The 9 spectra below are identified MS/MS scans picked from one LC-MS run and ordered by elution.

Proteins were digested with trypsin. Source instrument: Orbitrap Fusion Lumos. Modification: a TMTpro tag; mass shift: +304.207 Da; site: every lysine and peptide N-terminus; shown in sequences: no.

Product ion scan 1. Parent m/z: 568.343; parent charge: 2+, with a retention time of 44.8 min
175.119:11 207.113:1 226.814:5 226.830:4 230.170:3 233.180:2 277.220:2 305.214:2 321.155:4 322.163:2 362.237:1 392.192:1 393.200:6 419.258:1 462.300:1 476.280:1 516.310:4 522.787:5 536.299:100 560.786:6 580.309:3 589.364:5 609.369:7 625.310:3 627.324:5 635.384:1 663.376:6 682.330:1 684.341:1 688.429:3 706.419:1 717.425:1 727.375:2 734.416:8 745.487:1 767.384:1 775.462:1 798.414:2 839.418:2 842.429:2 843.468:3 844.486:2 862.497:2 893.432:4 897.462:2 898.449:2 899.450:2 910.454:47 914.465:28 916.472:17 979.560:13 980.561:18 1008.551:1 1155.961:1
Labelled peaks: 175.119 is y1; 305.214 is intact tag; 419.258 is b1; 476.280 is b2; 589.364 is b3; 688.429 is b4; 717.425 is y7; 775.462 is b5; 844.486 is b6-H2O; 862.497 is b6
Candidates: {"NGLVSSVR": "good, 90%"}
Calculated monoisotopic mass: 1134.6682 Da
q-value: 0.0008

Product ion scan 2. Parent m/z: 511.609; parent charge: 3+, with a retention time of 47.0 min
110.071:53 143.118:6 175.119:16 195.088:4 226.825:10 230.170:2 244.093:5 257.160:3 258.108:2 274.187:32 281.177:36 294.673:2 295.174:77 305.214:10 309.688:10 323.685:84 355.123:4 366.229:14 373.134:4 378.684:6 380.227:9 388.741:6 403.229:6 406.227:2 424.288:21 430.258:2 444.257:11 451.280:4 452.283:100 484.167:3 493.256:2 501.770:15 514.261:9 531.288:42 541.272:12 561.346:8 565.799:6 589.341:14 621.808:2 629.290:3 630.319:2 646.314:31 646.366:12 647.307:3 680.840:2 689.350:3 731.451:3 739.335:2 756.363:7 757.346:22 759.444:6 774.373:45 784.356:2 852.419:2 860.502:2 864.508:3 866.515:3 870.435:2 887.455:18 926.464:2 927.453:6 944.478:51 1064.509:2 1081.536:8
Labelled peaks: 110.071 is imm(H); 175.119 is y1; 195.088 is int HG; 244.093 is int QD; 257.160 is y2-NH3; 258.108 is int QE; 274.187 is y2; 295.174 is b2++; 305.214 is intact tag; 323.685 is b3++; 355.123 is int DQE-H2O; 373.134 is int DQE; 378.684 is y6-H2O++; 380.227 is b4++; 403.229 is y3; 424.288 is a1; 444.257 is b5++; 452.283 is b1; 493.256 is b6-NH3++; 501.770 is b6++; 514.261 is y4-NH3; 531.288 is y4; 541.272 is y9++; 561.346 is a2; 565.799 is b7++; 589.341 is b2; 621.808 is b8-NH3++; 629.290 is y5-NH3; 630.319 is b8++; 646.314 is y5; 646.366 is b3; 731.451 is a4; 756.363 is y6-H2O; 757.346 is y6-NH3; 759.444 is b4; 774.373 is y6; 870.435 is y7-NH3; 887.455 is y7; 926.464 is y8-H2O; 927.453 is y8-NH3; 944.478 is y8; 1064.509 is y9-NH3; 1081.536 is y9
Candidates: {"FHGLQDQEVR": "firm, 99%"}
Calculated monoisotopic mass: 1531.8068 Da
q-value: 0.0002

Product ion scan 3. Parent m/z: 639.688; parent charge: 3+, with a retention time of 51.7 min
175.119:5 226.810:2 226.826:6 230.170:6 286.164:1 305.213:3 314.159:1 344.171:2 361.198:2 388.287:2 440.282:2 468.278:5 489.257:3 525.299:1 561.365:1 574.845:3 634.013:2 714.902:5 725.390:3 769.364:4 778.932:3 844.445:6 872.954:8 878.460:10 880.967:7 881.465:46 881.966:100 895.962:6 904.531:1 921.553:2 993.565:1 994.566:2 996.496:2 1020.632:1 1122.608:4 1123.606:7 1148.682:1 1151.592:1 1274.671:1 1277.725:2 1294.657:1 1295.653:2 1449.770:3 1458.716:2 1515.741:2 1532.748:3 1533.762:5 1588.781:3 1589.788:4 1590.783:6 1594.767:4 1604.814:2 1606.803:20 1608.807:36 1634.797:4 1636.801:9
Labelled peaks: 175.119 is y1; 305.213 is intact tag; 344.171 is y2-NH3; 361.198 is y2; 440.282 is a1; 468.278 is b1; 489.257 is y3; 525.299 is b2; 574.845 is y6++; 634.013 is prec-NH3+++; 714.902 is b7++; 725.390 is y9++; 769.364 is b4; 778.932 is b8++; 904.531 is y4-NH3; 921.553 is y4; 996.496 is b6; 1020.632 is y5; 1148.682 is y6; 1277.725 is y7; 1449.770 is y9
Candidates: {"YGDEQVKQWR": "good, 90%"}
Calculated monoisotopic mass: 1916.0401 Da
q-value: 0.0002

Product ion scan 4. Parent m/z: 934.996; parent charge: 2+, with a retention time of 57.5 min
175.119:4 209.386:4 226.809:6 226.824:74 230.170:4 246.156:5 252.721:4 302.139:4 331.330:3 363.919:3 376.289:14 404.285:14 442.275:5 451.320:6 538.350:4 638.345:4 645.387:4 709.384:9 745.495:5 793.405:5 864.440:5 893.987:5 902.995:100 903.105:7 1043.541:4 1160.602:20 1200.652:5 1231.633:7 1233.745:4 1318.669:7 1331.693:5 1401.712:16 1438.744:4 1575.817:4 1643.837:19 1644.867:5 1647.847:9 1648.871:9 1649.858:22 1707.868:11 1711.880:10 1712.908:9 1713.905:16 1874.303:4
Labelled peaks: 175.119 is y1; 246.156 is y2; 376.289 is a1; 404.285 is b1; 638.345 is b3; 645.387 is b4-CH4SO; 709.384 is b4; 902.995 is prec-CH4SO++; 1160.602 is y10; 1231.633 is y11; 1318.669 is y12; 1401.712 is y13-CH4SO
Candidates: {"VM[Oxidation]SAPQLYVGQEAR": "good, 90%"}
Calculated monoisotopic mass: 1867.9787 Da
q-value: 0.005

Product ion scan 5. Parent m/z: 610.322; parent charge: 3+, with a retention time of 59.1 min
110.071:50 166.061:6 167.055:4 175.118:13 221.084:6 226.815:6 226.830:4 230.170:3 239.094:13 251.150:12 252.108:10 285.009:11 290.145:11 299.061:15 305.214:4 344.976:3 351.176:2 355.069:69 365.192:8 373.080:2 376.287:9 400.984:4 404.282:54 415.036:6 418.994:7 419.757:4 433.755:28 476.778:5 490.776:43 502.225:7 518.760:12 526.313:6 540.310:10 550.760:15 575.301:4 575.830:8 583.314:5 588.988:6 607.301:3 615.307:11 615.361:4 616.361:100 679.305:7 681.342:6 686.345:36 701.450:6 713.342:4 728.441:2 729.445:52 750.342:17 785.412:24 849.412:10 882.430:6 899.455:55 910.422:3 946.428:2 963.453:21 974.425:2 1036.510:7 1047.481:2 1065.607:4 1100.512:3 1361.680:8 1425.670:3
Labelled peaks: 110.071 is imm(H); 175.118 is y1; 251.150 is int IH; 252.108 is int HN; 290.145 is y2; 305.214 is intact tag; 351.176 is int HNV; 365.192 is int IHN; 376.287 is a1; 404.282 is b1; 433.755 is b5++; 490.776 is b6++; 502.225 is y4-CH4SO; 518.760 is y9-CH4SO++; 540.310 is b7++; 550.760 is y9++; 575.301 is y10-CH4SO++; 575.830 is b8++; 588.988 is prec-CH4SO+++; 607.301 is y10++; 615.307 is y5-CH4SO; 616.361 is b3; 679.305 is y5; 681.342 is y12-CH4SO++; 686.345 is y6-CH4SO; 701.450 is a4; 713.342 is y12++; 729.445 is b4; 750.342 is y6; 785.412 is y7-CH4SO; 849.412 is y7; 899.455 is y8-CH4SO; 946.428 is y8-NH3; 963.453 is y8; 1036.510 is y9-CH4SO; 1100.512 is y9; 1361.680 is y12-CH4SO; 1425.670 is y12
Candidates: {"VPDIHNVALM[Oxidation]EDR": "firm, 99%"}
Calculated monoisotopic mass: 1827.9474 Da
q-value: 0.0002

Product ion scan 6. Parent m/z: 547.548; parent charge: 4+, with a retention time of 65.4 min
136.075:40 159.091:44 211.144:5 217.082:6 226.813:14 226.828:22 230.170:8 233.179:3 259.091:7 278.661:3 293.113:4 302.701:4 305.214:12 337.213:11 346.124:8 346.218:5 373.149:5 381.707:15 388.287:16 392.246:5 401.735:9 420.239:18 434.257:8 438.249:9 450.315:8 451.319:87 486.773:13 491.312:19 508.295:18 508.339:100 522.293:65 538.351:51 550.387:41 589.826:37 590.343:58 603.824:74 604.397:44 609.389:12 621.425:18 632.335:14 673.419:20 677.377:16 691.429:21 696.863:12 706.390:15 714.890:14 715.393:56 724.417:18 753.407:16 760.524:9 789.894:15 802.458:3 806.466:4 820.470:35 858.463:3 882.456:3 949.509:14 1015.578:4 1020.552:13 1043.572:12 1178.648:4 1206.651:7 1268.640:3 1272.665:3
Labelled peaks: 136.075 is imm(Y); 159.091 is imm(W); 305.214 is intact tag; 373.149 is int WAD; 381.707 is b4++; 438.249 is b5++; 451.319 is y1; 486.773 is b6++; 522.293 is b7++; 538.351 is y2; 603.824 is b8++; 609.389 is y3; 696.863 is b9++; 724.417 is y4; 789.894 is b11++; 858.463 is b5-NH3; 1015.578 is a7; 1043.572 is b7; 1178.648 is a8; 1206.651 is b8
Candidates: {"REGDLPAYWADASK": "firm, 99%"}
Calculated monoisotopic mass: 2186.1617 Da
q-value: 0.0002
Probably co-isolated: SVLSEEALGK (3+), giving 491.312 is b2; 508.339 is y2; 604.397 is b3; 621.425 is y3; 691.429 is b4; 820.470 is b5; 949.509 is b6; 1020.552 is b7

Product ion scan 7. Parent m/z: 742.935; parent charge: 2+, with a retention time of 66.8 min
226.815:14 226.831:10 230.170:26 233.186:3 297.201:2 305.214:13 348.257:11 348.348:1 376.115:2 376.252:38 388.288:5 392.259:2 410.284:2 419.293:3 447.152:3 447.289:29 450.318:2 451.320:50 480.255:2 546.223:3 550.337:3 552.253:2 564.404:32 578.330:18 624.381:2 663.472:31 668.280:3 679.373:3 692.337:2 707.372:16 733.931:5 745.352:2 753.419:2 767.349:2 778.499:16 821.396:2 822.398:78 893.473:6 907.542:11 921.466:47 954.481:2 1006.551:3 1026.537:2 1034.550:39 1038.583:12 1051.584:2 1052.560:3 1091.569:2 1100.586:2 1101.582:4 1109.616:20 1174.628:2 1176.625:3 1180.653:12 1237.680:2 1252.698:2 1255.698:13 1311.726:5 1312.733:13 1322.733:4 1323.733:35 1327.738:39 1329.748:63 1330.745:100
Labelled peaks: 305.214 is intact tag; 348.257 is a1; 376.115 is int MED; 376.252 is b1; 419.293 is a2; 447.152 is int AMED; 447.289 is b2; 451.320 is y1; 550.337 is a3; 564.404 is y2; 578.330 is b3; 663.472 is y3; 679.373 is a4; 707.372 is b4; 733.931 is prec-H2O++; 778.499 is y4; 822.398 is b5; 893.473 is a6; 907.542 is y5; 921.466 is b6; 1006.551 is a7; 1034.550 is b7; 1038.583 is y6; 1109.616 is y7
Candidates: {"AAMEDVLK": "firm, 99%"}
Calculated monoisotopic mass: 1483.8565 Da
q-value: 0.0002

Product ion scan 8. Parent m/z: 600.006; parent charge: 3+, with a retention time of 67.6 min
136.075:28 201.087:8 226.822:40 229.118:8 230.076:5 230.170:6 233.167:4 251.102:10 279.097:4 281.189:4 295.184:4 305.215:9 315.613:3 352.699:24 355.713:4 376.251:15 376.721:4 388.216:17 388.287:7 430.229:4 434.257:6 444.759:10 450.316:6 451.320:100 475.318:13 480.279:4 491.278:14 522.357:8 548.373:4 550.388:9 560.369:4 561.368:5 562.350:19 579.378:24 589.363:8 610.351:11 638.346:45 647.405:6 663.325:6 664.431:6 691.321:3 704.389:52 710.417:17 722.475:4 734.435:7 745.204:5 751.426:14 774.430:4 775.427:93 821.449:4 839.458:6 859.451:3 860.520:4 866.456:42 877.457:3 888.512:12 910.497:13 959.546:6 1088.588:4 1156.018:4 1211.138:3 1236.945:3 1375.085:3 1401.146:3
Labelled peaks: 201.087 is int AE; 230.076 is int ND; 305.215 is intact tag; 355.713 is y3++; 376.251 is b1; 451.320 is y1; 475.318 is b2; 561.368 is a3; 562.350 is y2-NH3; 579.378 is y2; 589.363 is b3; 704.389 is b4; 710.417 is y3; 775.427 is b5; 821.449 is y4-H2O; 839.458 is y4; 860.520 is a6; 888.512 is b6; 910.497 is y5; 959.546 is b7; 1088.588 is b8
Candidates: {"AVNDAIAEMQK": "firm, 99%"}
Calculated monoisotopic mass: 1796.9952 Da
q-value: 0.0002

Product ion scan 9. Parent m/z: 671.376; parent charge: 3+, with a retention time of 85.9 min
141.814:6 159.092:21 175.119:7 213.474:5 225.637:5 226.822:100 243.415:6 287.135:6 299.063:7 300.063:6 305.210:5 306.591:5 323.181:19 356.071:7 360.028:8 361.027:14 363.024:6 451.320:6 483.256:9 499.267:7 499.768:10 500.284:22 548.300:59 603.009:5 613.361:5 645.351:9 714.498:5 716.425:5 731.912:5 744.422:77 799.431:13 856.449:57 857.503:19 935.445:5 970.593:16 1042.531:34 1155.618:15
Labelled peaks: 159.092 is imm(W); 175.119 is y1; 287.135 is y2-NH3; 483.256 is y4-NH3; 500.284 is y4; 548.300 is b3; 613.361 is y5; 645.351 is b4; 716.425 is a5; 744.422 is b5; 799.431 is y7; 856.449 is y8; 857.503 is b6; 970.593 is b7; 1042.531 is y9; 1155.618 is y10
Candidates: {"AGDPVILWGEGLPVER": "firm, 99%"}
Calculated monoisotopic mass: 2011.1063 Da
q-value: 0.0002